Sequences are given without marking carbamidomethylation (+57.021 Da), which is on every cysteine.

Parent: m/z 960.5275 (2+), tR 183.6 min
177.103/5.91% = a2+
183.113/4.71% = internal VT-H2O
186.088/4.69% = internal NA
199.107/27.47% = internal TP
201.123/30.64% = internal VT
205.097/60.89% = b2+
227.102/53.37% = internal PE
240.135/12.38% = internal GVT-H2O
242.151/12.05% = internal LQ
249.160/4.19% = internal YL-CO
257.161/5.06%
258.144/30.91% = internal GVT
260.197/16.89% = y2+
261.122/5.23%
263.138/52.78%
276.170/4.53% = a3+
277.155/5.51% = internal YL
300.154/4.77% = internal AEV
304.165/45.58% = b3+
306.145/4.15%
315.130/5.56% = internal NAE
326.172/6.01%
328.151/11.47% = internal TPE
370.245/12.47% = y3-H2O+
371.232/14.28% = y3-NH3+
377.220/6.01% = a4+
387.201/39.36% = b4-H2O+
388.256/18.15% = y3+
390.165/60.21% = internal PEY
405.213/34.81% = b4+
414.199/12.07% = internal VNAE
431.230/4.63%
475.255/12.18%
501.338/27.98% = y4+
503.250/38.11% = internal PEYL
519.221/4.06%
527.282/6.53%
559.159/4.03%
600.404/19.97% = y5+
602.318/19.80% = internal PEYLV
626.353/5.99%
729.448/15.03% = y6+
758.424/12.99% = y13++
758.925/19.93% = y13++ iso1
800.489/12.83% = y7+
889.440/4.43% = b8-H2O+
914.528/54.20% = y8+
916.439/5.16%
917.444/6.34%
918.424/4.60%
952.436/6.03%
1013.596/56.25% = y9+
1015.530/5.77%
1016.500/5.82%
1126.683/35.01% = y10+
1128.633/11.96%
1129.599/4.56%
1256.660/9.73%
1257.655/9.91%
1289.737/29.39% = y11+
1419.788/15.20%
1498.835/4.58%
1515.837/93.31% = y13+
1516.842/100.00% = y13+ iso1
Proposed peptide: FGVTPEYLVNAEVLQIK 99%
Modifications: none
Chemical formula: C90H142N20O26
Calculated monoisotopic mass: 1919.0404 Da
Matched intensity: 84%
Cleavages seen: 13 of 16
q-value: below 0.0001
Protein: Glutamate synthase [NADPH] large chain (gltB, Q9HUD5)
Protein's organism: Pseudomonas aeruginosa

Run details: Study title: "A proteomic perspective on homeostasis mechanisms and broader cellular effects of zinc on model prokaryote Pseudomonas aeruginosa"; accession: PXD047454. The sample was taken from Pseudomonas aeruginosa PAO1. The sample: material: cells; medium: M9 minimal medium; time: 16 h (mid-log phase). Proteins were cut into peptides with trypsin. Note that the instrument was Q Exactive.